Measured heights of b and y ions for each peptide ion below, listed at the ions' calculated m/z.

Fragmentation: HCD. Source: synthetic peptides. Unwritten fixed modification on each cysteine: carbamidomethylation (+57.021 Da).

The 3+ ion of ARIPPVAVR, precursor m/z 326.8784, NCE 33
175.119/270 y1
219.645/50 b4++
228.146/250 b2
268.171/20 b5++
274.187/70 y2
341.230/1000 b3
345.224/460 y3
438.282/50 b4
444.293/190 y4
541.346/140 y5
634.404/20 b6

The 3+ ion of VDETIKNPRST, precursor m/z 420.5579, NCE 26
215.103/70 b2
351.698/40 y6++
408.240/30 y7++
458.764/80 y8++
460.251/120 y4
523.285/210 y9++
574.294/100 y5
580.799/1000 y10++
702.389/120 y6
815.473/40 y7

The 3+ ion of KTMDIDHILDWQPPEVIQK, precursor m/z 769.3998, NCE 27
147.113/30 y1
230.150/10 b2
275.171/30 y2
357.213/20 y6++
388.255/30 y3
405.740/260 y7++
421.197/100 b7++
476.217/20 b4
477.739/80 b8++
487.324/30 y4
534.281/50 b9++
589.301/10 b5
591.795/200 b10++
616.366/10 y5
684.834/130 b11++
704.328/40 b6
713.419/120 y6
748.864/350 b12++
797.390/20 b13++
810.472/1000 y7
841.387/110 b7
910.438/20 b15++
938.531/30 y8
954.471/70 b8
959.972/10 b16++
1016.514/40 b17++
1039.025/30 y17++
1067.555/40 b9
1080.543/10 b18++
1089.549/40 y18++
1124.610/40 y9
1182.582/80 b10
1239.637/60 y10
1352.721/40 y11
1368.662/70 b11
1496.720/90 b12

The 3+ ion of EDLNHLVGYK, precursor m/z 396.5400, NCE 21
147.113/110 y1
245.077/30 b2
310.176/40 y2
358.708/270 y6++
367.198/510 y3
415.730/1000 y7++
466.266/190 y4
472.272/530 y8++
529.785/270 y9++
579.350/100 y5
716.409/30 y6

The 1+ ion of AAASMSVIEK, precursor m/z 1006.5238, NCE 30
147.113/250 y1
276.155/330 y2
301.151/510 b4
389.239/1000 y3
488.308/560 y4
519.223/450 b6
575.340/690 y5
618.292/320 b7
706.380/240 y6
731.376/210 b8
793.412/450 y7
864.450/230 y8

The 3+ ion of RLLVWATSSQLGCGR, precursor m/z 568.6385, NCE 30
175.119/50 y1
232.140/60 y2
281.642/20 y5++
334.716/50 b5++
370.234/80 b6++
383.277/60 b3
389.187/20 y7++
392.171/80 y3
420.758/70 b7++
449.193/1000 y4
482.345/310 b4
562.277/670 y5
571.819/10 b10++
628.362/40 b11++
668.424/350 b5
690.335/260 y6
739.461/410 b6
774.404/60 y14++
777.367/280 y7
840.509/170 b7
864.399/250 y8
927.541/100 b8
965.447/160 y9
1014.573/40 b9
1036.484/40 y10
1142.632/110 b10

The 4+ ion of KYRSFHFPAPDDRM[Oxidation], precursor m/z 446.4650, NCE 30
166.053/30 y1
322.154/30 y2
322.836/50 b7+++
325.134/340 y5++
355.187/40 b8+++
378.866/60 b9+++
409.179/20 y7++
410.217/340 b6++
411.217/20 b10+++
437.181/140 y3
483.751/1000 b7++
532.277/90 b8++
552.208/160 y4
567.796/210 b9++
649.261/450 y5
720.298/20 y6
817.351/10 y7
819.426/20 b6

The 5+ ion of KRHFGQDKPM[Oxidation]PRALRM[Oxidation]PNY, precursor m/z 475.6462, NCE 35
182.081/1000 y1
211.635/265 b3++
285.169/163 b4++
285.203/122 b2
296.124/61 y2
313.680/163 b5++
333.182/20 b8+++
377.709/163 b6++
378.534/102 y9+++
422.262/408 b3
435.222/510 b7++
459.897/41 y11+++
499.270/347 b8++
502.595/41 y12+++
547.796/102 b9++
560.303/102 b14+++
567.298/449 y9++
569.331/41 b4
602.631/163 y15+++
626.352/122 b5
640.816/184 y10++
689.342/143 y11++
754.411/41 b6
869.438/61 b7

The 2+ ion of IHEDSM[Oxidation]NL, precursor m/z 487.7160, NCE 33
132.102/390 y1
246.145/232 y2
251.150/976 b2
291.630/24 b5++
365.147/171 b6++
380.193/561 b3
495.220/463 b4
582.252/1000 b5
729.287/756 b6
843.330/512 b7
861.341/49 y7

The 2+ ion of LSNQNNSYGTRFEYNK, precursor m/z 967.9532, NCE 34
147.113/364 y1
201.123/227 b2
261.156/818 y2
315.166/182 b3
424.219/500 y3
443.225/318 b4
553.262/182 y4
557.268/136 b5
700.330/136 y5
856.431/227 y6
867.895/227 y14++
911.411/227 y15++
957.479/227 y7
1014.500/1000 y8
1177.564/636 y9
1264.596/591 y10
1378.639/636 y11
1492.682/682 y12
1511.687/227 b13
1620.740/182 y13
1674.751/136 b14

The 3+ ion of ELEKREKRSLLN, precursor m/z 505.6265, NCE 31
133.061/865 y1
243.134/73 b2
246.145/62 y2
328.690/10 b5++
365.732/21 y6++
508.304/94 y8++
535.309/21 b8++
572.352/385 y9++
578.825/21 b9++
602.362/21 y5
635.367/188 b10++
636.873/1000 y10++
691.909/635 b11++
693.415/281 y11++
730.457/31 y6
785.415/21 b6
859.500/10 y7